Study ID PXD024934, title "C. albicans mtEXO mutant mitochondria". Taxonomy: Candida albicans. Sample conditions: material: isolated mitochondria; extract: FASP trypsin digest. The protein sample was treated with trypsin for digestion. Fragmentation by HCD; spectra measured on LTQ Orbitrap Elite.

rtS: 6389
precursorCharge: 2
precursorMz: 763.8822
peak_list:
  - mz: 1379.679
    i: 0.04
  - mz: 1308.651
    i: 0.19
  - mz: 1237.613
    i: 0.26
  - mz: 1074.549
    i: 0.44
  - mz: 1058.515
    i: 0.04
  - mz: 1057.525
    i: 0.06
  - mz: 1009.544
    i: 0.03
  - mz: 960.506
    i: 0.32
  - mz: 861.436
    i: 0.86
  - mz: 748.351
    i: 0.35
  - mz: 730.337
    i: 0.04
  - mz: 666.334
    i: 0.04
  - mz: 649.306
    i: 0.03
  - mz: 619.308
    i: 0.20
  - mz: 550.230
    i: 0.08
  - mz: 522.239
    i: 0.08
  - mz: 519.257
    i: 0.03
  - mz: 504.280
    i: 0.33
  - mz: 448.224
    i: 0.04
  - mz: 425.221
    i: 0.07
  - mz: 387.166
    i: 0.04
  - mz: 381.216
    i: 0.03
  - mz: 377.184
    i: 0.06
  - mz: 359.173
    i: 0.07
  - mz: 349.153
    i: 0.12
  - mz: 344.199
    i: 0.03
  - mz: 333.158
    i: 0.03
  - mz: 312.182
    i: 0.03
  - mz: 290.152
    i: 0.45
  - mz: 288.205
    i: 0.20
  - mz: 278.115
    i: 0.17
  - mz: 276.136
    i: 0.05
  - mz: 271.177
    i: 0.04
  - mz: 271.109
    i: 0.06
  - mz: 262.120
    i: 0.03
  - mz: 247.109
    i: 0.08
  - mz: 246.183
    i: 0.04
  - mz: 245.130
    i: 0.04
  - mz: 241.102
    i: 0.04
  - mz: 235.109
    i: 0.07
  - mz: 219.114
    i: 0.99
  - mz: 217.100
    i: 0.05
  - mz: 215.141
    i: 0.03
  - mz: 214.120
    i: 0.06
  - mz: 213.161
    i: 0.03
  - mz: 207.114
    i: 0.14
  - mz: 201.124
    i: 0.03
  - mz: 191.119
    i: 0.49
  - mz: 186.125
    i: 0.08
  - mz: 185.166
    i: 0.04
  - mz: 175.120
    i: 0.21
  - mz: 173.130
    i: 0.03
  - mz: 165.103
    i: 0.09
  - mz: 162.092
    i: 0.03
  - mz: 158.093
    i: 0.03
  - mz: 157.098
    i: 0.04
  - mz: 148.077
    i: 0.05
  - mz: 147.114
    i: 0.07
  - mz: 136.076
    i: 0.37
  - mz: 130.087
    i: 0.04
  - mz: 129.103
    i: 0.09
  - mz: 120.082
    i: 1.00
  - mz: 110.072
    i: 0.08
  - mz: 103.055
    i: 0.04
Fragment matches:
  175.120 y(1) +R
  288.205 y(2) +L
  504.280 y(4) +SE
  619.308 y(5) +D
  748.351 y(6) +E
  861.436 y(7) +L
  960.506 y(8) +V
  1074.549 y(9) +N
  1237.613 y(10) +Y
  1308.651 y(11) +A
  1379.679 y(12) +A
  219.114 b(2) +FA
  290.152 b(3) +A
  666.334 b(6) +YNV
  158.093 y(1)-NH3
  271.177 y(2)-NH3
  730.337 y(6)-H2O
  1057.525 y(9)-NH3
  550.230 b(5)-NH3
  649.306 b(6)-NH3
  191.119 a(2)
  185.166 internal-VL-CO
  186.125 internal-NV-CO
  207.114 internal-AY-CO
  213.161 internal-VL
  214.120 internal-NV
  235.109 internal-AY
  278.115 internal-YN
  349.153 internal-AYN
  377.184 internal-YNV
  448.224 internal-AYNV
  120.082 imm F
  136.076 imm Y
Sequence: FAAYNVLEDSELR
Assignment confidence: 0.99
Modifications: none; Chemical formula: C68H103N17O23; Calculated monoisotopic mass: 1525.7413 Da; Precursor mass error: +5.6 ppm; From protein: Monothiol glutaredoxin-5, mitochondrial (CAALFM_C107630WA, Q59PW1); Organism: Candida albicans; Observed mass: 1525.750 Da; Residues whose order the peaks leave open: S10-E11